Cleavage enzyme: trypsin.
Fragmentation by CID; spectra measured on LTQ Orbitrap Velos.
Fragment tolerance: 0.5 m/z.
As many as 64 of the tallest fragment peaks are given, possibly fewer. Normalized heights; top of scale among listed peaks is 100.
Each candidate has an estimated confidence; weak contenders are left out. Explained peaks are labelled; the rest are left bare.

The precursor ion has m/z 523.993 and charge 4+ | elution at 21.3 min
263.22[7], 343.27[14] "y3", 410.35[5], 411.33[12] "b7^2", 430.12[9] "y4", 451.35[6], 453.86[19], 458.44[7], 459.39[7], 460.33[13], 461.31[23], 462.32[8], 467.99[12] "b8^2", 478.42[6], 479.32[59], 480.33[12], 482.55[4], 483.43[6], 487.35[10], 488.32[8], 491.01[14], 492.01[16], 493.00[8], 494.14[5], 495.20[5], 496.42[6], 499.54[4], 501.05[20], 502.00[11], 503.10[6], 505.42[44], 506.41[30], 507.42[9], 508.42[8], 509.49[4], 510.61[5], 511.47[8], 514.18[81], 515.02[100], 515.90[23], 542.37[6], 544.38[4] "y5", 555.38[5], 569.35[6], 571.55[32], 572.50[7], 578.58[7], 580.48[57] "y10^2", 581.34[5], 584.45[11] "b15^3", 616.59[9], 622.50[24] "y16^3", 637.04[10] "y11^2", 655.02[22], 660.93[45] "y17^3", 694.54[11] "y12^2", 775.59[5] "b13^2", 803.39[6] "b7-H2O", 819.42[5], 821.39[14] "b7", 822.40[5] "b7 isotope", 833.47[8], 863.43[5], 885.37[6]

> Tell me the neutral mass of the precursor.
First m/z − 1.00728, then × 4: 2091.943 Da.

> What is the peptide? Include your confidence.
IDKM[Oxidation]SDDIEDKNENSPAR
Confidence in the match: confident

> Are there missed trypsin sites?
It contains 2, located after K3 and K11.

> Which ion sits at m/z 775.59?
Assignment for m/z 775.59: b13^2, i.e. the first 13 residues (IDKMSDDIEDKNE), charge 2+.

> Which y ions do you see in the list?
y3, y4, y5, y10, y11, y12, y16 and y17.